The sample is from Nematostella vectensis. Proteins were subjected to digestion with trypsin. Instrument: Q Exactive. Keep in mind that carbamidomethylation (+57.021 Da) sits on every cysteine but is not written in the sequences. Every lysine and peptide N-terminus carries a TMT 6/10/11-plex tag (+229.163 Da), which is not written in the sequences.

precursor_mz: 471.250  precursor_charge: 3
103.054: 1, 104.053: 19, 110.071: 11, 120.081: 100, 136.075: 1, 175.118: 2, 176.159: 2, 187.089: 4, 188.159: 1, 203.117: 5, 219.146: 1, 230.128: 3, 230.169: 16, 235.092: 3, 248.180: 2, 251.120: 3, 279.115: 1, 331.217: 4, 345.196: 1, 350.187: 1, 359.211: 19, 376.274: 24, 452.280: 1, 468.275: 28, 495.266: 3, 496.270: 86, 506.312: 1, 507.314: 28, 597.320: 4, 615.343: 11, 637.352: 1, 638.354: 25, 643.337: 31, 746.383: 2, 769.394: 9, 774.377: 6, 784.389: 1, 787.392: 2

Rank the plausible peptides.
EHFMMMK
Probability correct: 0.99
Other candidates: none found

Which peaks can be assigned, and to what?
imm. F (120.081) | b2 (496.270) | b3 (643.337) | y2 (507.314) | a2 (468.275) | y3 (638.354) | y1 (376.274) | b1 (359.211) | imm. M (104.053) | intact tag (230.169) | imm. H (110.071) | a3 (615.343) | y4 (769.394) | b4 (774.377) | a1 (331.217) | int FM-CO (251.120) | a4 (746.383) | int FM (279.115)

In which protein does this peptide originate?
Adenosylhomocysteinase (NEMVEDRAFT_v1g234207, A7RME1), residues 288 to 294.

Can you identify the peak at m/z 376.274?
Peak m/z 376.274 -> y1: the last residue (K), charge 1+.

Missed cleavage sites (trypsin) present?
No.